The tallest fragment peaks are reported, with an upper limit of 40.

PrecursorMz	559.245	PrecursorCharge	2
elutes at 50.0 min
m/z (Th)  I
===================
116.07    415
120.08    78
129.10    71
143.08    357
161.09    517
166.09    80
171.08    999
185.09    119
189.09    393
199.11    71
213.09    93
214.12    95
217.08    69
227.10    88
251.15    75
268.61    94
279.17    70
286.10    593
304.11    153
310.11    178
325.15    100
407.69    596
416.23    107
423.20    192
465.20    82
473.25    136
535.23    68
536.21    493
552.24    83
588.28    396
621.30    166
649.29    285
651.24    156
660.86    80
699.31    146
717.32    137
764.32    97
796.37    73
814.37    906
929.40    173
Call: STDPEN(deam)GHIF
Assignment confidence: 0.99
Mods: deamidation on N6; Bond coverage: 8 of 9; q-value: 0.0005; Source protein: Glutathione S-transferase 3, mitochondrial (MGST3, O14880); Location: 45-54; Organism: Homo sapiens
Assigned peaks: 120.08 -> imm. F, 161.09 -> a2, 166.09 -> y1, 171.08 -> b2-H2O, 185.09 -> int DP-CO, 189.09 -> b2, 199.11 -> int PE-CO, 213.09 -> int DP, 217.08 -> int TD, 227.10 -> int PE, 251.15 -> int HI, 279.17 -> y2, 286.10 -> b3-H2O, 304.11 -> b3, 310.11 -> int N(deam)GH, 407.69 -> y7^2, 416.23 -> y3, 423.20 -> int N(deam)GHI, 465.20 -> y8^2, 473.25 -> y4, 536.21 -> int PEN(deam)GH, 588.28 -> y5, 649.29 -> int PEN(deam)GHI, 699.31 -> y6-H2O, 717.32 -> y6, 796.37 -> y7-H2O, 814.37 -> y7, 929.40 -> y8

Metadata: Taxonomy: Homo sapiens. Sample details: material: prefrontal cortex, sarkosyl-insoluble filament extract; clinical group: FTLD-TDP type C; extract: sarkosyl-insoluble, chymotrypsin digest; fraction: 1. Proteolysis: chymotrypsin. Acquisition: HCD on Q Exactive Plus.